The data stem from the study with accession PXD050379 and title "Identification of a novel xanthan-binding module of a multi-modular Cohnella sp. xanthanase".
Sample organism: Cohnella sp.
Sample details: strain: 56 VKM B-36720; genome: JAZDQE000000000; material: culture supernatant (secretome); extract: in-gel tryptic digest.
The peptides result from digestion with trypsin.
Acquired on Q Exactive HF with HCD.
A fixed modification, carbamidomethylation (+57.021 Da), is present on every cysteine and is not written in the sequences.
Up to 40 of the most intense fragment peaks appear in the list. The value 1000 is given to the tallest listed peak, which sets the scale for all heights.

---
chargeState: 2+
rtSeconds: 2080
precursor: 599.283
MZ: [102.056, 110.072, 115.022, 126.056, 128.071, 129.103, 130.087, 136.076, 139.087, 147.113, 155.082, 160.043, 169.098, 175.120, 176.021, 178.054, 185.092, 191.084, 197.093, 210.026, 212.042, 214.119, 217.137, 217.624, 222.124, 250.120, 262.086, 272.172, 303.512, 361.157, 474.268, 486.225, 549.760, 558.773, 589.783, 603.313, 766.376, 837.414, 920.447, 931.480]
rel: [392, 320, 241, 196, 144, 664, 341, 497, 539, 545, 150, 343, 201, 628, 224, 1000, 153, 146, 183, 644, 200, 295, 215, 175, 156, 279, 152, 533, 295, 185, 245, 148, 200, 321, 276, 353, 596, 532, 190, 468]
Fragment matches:
ion	m/z
y1+ +R	175.120
y4+ +AID	474.268
y5+ +E	603.313
y6+ +Y	766.376
y7+ +A	837.414
b2+ +VN	214.119
b3+ +M[+15.9949]	361.157
y8-CH4SO+	920.447
b2-NH3+	197.093
immonium E	102.056
immonium Y	136.076
Putative peptide: VNM[+15.9949]AYEAIDR
Estimated confidence: very strong
PTMs: oxidation on M3; Elemental formula: C50H80N14O18S; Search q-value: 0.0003; Order not shown by the fragments: V1-N2, A7-D9